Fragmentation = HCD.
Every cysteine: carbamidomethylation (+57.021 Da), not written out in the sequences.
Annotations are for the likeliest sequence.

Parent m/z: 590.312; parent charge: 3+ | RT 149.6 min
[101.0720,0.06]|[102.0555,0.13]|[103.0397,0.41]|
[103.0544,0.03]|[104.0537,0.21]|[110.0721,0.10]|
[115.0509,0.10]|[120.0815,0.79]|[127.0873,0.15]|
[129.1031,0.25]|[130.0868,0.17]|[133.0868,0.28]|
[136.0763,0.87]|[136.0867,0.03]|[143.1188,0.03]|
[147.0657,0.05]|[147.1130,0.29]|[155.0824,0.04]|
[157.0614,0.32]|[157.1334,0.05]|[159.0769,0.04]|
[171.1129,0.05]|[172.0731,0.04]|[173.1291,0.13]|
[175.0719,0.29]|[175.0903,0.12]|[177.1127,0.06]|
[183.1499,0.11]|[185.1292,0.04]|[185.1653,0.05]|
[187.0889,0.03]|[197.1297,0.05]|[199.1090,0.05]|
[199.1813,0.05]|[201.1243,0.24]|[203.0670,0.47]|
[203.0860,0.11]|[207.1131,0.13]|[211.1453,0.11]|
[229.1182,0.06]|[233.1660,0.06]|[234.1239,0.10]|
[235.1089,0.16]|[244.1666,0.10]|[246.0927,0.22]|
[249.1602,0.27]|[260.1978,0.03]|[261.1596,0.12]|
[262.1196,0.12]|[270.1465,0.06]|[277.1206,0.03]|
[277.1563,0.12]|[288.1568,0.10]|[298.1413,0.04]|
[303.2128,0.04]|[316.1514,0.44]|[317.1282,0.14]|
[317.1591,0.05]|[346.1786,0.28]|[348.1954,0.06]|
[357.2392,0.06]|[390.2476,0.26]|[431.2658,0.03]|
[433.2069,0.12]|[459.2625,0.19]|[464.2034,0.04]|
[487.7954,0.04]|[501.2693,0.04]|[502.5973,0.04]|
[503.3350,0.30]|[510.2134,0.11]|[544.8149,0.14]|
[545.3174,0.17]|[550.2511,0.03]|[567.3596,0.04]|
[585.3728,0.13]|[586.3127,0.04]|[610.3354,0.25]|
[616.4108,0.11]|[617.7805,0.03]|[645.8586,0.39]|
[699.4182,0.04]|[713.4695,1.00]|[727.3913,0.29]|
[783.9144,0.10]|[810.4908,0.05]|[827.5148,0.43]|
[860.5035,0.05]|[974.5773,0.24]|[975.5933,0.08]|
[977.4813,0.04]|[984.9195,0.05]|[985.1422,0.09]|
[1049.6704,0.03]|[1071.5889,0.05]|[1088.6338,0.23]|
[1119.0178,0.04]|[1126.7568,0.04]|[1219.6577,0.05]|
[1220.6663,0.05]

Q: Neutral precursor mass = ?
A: It is 1767.914 Da, since (m/z − 1.00728) × 3 gives that value.

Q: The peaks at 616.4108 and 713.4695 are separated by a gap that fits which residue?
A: The match is proline (P): gap 97.0587, residue mass 97.0528.

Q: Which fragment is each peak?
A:
y1: 147.11
y2: 303.21
y3: 390.25
y4: 503.34
y5: 616.41
y6: 713.47
y6 2+: 357.24
y7: 827.51
y8: 974.58
y8 2+: 487.80
y9: 1088.63
y9 2+: 544.81
y10: 1219.66
y10 2+: 610.34
y11 2+: 645.86
y12 2+: 727.39
b2: 203.07
b3: 316.15
b5: 550.25
y1-H2O: 129.10
y1-NH3: 130.09
y7-NH3: 810.49
y9-NH3: 1071.59
b3-H2O: 298.14
a2: 175.07
a3: 288.16
internal-IS-CO: 173.13
internal-AM-CO: 175.09
internal-PI-CO: 183.15
internal-IS: 201.12
internal-AM: 203.09
internal-YA-CO: 207.11
internal-PI: 211.15
internal-DL: 229.12
internal-NF-CO: 234.12
internal-YA: 235.11
internal-MN: 246.09
internal-LY-CO: 249.16
internal-NF: 262.12
internal-LY: 277.16
internal-AMN: 317.13
internal-LYA: 348.20
internal-PIISR: 567.36
immonium M: 104.05
immonium F: 120.08
immonium Y: 136.08
y9 2+ M+1: 545.32
y10 M+1: 1220.67

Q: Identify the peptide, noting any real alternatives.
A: SDLYAMNFNPIISRK (0.99)

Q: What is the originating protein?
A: NAD(P)H dehydrogenase [quinone] 1 (NQO1, P15559), residues 40 to 54.

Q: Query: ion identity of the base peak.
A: m/z 713.4695 is y6: the last 6 residues (PIISRK), charge 1+.